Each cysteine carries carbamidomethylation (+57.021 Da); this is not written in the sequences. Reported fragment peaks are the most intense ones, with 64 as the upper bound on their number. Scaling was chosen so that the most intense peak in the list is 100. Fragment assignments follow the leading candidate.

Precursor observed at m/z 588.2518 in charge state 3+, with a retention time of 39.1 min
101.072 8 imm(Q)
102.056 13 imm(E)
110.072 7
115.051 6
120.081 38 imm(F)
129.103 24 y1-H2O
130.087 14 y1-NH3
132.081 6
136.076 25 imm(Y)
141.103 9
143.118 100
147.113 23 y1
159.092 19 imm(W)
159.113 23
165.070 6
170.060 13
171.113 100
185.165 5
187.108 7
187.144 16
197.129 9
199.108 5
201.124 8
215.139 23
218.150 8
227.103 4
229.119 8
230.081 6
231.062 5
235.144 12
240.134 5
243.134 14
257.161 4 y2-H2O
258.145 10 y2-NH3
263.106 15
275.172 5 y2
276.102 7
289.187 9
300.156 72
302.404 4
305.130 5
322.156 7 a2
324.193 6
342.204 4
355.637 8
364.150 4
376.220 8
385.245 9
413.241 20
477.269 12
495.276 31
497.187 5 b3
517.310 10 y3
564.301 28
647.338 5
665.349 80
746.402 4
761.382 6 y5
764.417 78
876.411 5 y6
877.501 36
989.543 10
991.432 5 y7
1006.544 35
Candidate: WYM(+15.99)QFDDDEK(+114.04)QK 0.99
Modifications: oxidation on M3 and a diglycine remnant of ubiquitin on K10
Elemental formula: C77H107N19O27S
Monoisotopic mass: 1761.7305 Da
Mass error: +1.8 ppm
Matched intensity: 20%
Backbone bonds with an ion: 7 of 11
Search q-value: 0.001
Organism: Homo sapiens
Neutral mass: 1761.734 Da
Order not shown by the fragments: W1-M3, Q4-F5, D8-E9

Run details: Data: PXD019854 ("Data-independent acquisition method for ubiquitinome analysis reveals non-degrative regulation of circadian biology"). The biological source of the sample is Homo sapiens. Conditions of this sample: strain: U2OS; material: cells; treatment: MG132 (proteasome inhibitor); dose: 10 µM; time: 4 h; medium: DMEM with 10% fetal bovine serum; extract: diGly (K-ε-GG) antibody enrichment; fraction: pool P2. Enzyme: trypsin. The instrument in this experiment was Q Exactive; ions were fragmented by HCD.